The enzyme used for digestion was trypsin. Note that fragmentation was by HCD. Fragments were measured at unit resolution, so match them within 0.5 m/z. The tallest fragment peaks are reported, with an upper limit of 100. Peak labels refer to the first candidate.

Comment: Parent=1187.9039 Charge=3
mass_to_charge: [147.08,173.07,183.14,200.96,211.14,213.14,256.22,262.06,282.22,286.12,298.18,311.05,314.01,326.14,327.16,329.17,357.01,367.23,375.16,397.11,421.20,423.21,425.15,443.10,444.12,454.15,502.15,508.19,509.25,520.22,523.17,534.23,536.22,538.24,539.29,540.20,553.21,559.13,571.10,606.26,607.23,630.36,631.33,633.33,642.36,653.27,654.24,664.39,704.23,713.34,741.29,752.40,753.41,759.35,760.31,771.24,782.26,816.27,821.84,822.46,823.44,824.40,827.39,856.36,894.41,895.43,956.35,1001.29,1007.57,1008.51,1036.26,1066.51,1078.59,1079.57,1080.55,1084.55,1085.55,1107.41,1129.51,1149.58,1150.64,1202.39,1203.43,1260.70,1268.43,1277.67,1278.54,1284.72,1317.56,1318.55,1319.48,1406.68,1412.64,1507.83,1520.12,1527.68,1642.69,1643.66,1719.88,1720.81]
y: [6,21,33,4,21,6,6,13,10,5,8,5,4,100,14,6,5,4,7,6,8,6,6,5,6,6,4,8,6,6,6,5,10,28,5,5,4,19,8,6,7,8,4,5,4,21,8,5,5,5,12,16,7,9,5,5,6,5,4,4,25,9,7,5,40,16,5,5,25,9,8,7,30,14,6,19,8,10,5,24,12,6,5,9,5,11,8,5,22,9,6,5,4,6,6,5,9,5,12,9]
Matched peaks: 147.08: y1, 173.07: a2, 183.14: b2-H2O, 262.06: y2, 298.18: b3, 375.16: y3, 508.19: b5-H2O, 538.24: y4, 539.29: y4 isotope, 653.27: y5, 654.24: y5 isotope, 752.40: y6, 753.41: y6 isotope, 823.44: y7, 824.40: y7 isotope, 894.41: y8, 895.43: y8 isotope, 1007.57: y9, 1008.51: y9 isotope, 1078.59: y10, 1079.57: y10 isotope, 1149.58: y11, 1150.64: y11 isotope, 1260.70: y12-NH3, 1277.67: y12, 1278.54: y12 isotope, 1284.72: b12, 1406.68: y13, 1507.83: y14, 1719.88: y16, 1720.81: y16 isotope
Peptide call: SIPLDPIAGYKEPAC(+57.02)DDPDTEQAALAAVDYIN(+0.98)K (almost certain, 99%)
Elemental formula: C156H241N37O56S; Monoisotopic mass: 3560.6869 Da; Bond coverage: 17 of 32; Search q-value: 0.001; Measured neutral mass: 3560.690 Da; Order taken from the database: S1-P3, L4-E12, P13-D17, P18-D19